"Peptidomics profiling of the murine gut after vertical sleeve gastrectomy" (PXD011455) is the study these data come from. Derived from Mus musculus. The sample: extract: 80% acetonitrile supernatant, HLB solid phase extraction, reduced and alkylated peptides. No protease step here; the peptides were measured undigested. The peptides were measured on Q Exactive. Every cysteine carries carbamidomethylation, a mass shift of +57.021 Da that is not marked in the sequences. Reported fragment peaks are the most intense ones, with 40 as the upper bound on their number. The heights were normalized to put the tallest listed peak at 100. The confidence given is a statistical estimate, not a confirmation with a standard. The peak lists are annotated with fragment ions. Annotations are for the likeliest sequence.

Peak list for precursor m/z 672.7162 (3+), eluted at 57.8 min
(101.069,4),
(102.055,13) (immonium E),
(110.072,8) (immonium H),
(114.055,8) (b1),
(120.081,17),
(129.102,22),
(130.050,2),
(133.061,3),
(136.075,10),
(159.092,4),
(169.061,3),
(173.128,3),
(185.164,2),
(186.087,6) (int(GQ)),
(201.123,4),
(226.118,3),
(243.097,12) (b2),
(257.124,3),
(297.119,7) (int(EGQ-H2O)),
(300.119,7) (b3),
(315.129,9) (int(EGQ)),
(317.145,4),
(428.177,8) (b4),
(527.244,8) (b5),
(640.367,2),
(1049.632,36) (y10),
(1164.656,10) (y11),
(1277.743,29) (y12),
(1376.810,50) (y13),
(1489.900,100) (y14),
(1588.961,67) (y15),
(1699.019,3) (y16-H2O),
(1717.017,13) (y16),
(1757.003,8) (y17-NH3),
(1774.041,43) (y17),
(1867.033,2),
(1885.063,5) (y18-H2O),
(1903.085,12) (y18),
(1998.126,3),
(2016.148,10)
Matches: {"(ac)-AEGQVLVLDGRGHLLGRLA": "99%"}
Mods: acetylation on the N-terminus; Monoisotopic mass: 2015.1276 Da; Mass error: -0.4 ppm; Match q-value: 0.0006; Source protein: Large ribosomal subunit protein uL13 (Rpl13a, P19253); Residues: 2-20; Measured neutral mass: 2015.127 Da; Residues whose order the peaks leave open: G10-A19